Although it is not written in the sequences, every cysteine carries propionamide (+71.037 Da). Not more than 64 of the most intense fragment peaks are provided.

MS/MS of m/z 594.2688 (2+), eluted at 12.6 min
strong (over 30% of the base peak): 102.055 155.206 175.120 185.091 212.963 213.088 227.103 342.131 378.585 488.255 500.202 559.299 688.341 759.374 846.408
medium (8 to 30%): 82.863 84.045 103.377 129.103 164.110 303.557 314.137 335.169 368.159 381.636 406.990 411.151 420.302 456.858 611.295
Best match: DPESAEAGGAQR, confident, 99%
Formula: C46H74N16O21
Theoretical neutral mass: 1186.5214 Da
Error: +1.3 ppm
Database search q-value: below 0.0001
Protein's organism: Bos taurus
Assigned peaks: Imm-E-H2O 84.05 | Imm-E 102.06 | y1 175.12 | a2 185.09 | b2 213.09 | int(PE) 227.10 | a3 314.14 | b3 342.13 | b4-H2O 411.15 | y5 488.26 | b5 500.20 | y6 559.30 | y7 688.34 | y8 759.37 | y9 846.41

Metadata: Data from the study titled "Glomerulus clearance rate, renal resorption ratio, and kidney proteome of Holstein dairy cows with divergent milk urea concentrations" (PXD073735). In terms of species, the sample is from Bos taurus. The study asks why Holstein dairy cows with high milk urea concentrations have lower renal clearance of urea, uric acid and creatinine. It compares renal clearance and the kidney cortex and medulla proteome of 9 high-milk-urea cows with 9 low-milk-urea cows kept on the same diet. Sample details: strain: German Holstein; material: kidney cortex and medulla; medium: total mixed ration, 15% crude protein. Protein cleavage by trypsin. Mass spectrometer: Q Exactive HF.